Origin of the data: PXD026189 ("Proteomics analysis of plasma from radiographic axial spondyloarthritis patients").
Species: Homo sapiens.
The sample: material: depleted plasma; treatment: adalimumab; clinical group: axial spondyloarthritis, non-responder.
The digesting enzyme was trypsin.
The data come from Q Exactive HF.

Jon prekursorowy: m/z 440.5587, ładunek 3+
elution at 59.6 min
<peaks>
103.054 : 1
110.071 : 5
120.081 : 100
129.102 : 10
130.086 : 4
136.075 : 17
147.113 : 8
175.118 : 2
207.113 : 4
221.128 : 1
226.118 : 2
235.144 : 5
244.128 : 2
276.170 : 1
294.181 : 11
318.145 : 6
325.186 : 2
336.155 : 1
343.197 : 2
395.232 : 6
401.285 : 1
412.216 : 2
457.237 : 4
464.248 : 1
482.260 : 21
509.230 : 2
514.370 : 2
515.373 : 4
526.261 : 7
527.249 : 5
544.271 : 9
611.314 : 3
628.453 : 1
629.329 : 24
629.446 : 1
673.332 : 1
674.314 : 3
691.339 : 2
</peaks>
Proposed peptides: {"DKVNSFFSTFK": "99%"}
Mods: none | Bond coverage: 9 of 10 | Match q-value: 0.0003 | Protein match: Apolipoprotein A-IV (APOA4, P06727) | Residues: 349-359 | Protein's organism: Homo sapiens
Identified fragments:
147.113,y1
294.181,y2
395.232,y3
482.260,y4
629.329,y5
244.128,b2
343.197,b3
457.237,b4
544.271,b5
691.339,b6
129.102,y1-H2O
130.086,y1-NH3
276.170,y2-H2O
464.248,y4-H2O
611.314,y5-H2O
226.118,b2-H2O
325.186,b3-H2O
526.261,b5-H2O
527.249,b5-NH3
673.332,b6-H2O
674.314,b6-NH3
318.145,internal-FST-H2O
336.155,internal-FST
120.081,immonium F